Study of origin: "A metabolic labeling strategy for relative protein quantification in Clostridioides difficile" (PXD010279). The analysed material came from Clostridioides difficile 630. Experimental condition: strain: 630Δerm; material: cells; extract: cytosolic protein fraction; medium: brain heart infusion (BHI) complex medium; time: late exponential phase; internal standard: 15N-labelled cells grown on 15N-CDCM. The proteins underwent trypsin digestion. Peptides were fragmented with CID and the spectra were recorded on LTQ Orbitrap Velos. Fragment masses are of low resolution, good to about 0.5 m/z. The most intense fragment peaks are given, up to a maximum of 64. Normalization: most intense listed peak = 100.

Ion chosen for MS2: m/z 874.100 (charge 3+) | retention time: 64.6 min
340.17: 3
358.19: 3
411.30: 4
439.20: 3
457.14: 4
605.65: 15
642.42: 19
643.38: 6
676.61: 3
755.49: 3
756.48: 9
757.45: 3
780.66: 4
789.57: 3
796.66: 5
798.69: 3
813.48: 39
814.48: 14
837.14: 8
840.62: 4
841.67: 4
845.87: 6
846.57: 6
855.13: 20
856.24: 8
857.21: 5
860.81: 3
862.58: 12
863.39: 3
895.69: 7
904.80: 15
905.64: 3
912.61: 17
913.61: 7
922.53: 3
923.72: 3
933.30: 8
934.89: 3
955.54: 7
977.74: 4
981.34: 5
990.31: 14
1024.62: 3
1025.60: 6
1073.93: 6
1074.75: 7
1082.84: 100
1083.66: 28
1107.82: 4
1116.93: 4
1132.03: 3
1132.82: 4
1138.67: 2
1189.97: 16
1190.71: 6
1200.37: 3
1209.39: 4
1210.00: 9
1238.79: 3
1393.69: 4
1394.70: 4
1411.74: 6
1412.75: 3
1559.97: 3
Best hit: ELDVPLSFHEEDPSLVGNPGVNAGK (99%)
Mods: none | Calculated monoisotopic mass: 2619.2817 Da | Explained intensity: 61% | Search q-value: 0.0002 | Source protein: Dihydroorotase (pyrC, Q18C47) | Location: 170-194 | Protein's organism: Clostridioides difficile | Measured neutral mass: 2619.278 Da | Order not fixed by the main ion series: E1-L2, P5-L6, S7-D12, P13-S14, P19-A23, G24-K25
Peak annotations:
b3-H2O 340.17
b3 358.19
b4-H2O 439.20
y13^2 605.65
y7 642.42
y7 isotope 643.38
y8 756.48
y8 isotope 757.45
y9 813.48
y9 isotope 814.48
b15^2 855.13
b16^2 904.80
y10 912.61
y10 isotope 913.61
y19^2 977.74
b18^2 990.31
y11 1025.60
y21^2 1082.84
y23^2 1189.97
b23^2 1209.39
b12-H2O 1393.69
b12-H2O isotope 1394.70
b12 1411.74
b12 isotope 1412.75